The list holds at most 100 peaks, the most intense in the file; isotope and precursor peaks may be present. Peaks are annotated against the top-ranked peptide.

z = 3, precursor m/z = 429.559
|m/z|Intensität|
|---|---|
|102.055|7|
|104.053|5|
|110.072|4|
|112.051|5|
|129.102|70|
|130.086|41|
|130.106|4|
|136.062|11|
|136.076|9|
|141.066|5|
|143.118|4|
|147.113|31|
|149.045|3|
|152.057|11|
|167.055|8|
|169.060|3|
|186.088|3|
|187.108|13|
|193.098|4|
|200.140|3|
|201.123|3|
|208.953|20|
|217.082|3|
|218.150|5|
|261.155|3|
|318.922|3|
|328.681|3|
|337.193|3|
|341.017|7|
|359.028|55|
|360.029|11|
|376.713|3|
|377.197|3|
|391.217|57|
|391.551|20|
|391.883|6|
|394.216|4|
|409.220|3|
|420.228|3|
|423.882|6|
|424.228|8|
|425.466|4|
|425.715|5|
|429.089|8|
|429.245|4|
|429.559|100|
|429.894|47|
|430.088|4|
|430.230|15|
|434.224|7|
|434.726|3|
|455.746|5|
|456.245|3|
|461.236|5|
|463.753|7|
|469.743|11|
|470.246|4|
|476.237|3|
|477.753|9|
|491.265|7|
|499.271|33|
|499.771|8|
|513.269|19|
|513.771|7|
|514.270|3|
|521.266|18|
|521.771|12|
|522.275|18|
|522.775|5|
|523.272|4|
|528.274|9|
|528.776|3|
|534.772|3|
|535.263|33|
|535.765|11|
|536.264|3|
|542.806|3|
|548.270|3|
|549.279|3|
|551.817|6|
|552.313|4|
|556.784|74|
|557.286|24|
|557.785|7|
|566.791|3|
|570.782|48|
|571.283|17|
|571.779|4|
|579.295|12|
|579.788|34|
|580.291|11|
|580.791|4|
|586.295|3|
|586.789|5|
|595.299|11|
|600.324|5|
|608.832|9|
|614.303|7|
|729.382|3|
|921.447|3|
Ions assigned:
imm E	102.055
imm M	104.053
y1-18	129.102
y1-17	130.086
y1-18+i	130.106
y1	147.113
a2	187.108
y2-18	200.140
y2-17	201.123
y2	218.150
y6-17^2	328.681
y6^2	337.193
y10^3	391.217
y10^3+i	391.551
y10^3+2i	391.883
y7^2	394.216
y4	420.228
precursor-17^3	423.882
b7-17^2	425.715
precursor^3	429.559
precursor^3+i	429.894
precursor^3+2i	430.230
b7^2	434.224
b7^2+i	434.726
b8^2	469.743
b8^2+i	470.246
y9-17^2	528.274
y9-17^2+i	528.776
b9^2	535.263
b9^2+i	535.765
b9^2+2i	536.264
b10^2	570.782
b10^2+i	571.283
b8-17	921.447
ID: DVRENPRAMAK (firm)
Mods: none
Chemical formula: C52H91N19O17S
Calculated monoisotopic mass: 1285.6561 Da
Bond coverage: 7 of 10
Source protein: Hypoxia up-regulated protein 1 (HYOU1, Q9Y4L1)
Position in protein: 298-308
Taxon: Homo sapiens
Measured neutral mass: 1285.655 Da
Order not fixed by the main ion series: V2-E4, P6-R7

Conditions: The biological material was derived from Homo sapiens. Recorded for this sample: material: brain; extract: sarkosyl-insoluble fraction; method: label-free LC-MS/MS, Q Exactive Plus. Proteins were digested with trypsin. Dissociation method: HCD.